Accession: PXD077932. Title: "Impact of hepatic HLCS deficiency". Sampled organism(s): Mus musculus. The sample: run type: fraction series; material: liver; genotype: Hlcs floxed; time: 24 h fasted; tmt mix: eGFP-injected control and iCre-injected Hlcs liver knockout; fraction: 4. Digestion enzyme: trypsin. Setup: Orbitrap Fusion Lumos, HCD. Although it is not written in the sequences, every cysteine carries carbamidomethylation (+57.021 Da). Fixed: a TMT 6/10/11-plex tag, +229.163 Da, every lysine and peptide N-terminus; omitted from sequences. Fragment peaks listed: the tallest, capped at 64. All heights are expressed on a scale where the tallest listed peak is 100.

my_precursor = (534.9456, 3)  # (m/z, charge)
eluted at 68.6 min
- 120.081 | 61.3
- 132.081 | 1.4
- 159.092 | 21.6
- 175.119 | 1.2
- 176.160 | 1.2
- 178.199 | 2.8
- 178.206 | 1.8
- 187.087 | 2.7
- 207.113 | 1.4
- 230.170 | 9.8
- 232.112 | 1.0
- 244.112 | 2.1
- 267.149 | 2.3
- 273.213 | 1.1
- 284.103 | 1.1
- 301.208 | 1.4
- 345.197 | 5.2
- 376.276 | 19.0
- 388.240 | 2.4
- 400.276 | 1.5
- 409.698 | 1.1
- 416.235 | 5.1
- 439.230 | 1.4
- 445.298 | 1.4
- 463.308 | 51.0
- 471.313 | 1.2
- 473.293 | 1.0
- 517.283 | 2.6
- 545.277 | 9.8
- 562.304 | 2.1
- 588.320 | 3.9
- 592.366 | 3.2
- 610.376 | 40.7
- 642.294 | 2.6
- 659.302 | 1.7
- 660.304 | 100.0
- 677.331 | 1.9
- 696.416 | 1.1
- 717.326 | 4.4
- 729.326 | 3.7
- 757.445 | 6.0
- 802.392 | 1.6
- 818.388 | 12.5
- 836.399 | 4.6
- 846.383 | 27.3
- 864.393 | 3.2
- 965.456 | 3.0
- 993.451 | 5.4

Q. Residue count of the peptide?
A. The peptide is 9 residues long.

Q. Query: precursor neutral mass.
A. Subtract 1.00728 from the m/z and multiply the result by 3: 1601.815 Da.

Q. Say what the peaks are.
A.
376.276  y1
463.308  y2
610.376  y3
757.445  y4
345.197  b1
416.235  b2
545.277  b3
660.304  b4
846.383  b5
993.451  b6
445.298  y2-H2O
592.366  y3-H2O
642.294  b4-H2O
388.240  a2
517.283  a3
818.388  a5
965.456  a6
120.081  immonium F
159.092  immonium W
230.170  whole tag

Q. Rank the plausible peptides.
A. DAEDWFFSK
Reliability: confident

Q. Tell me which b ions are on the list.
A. b1, b2, b3, b4, b5 and b6.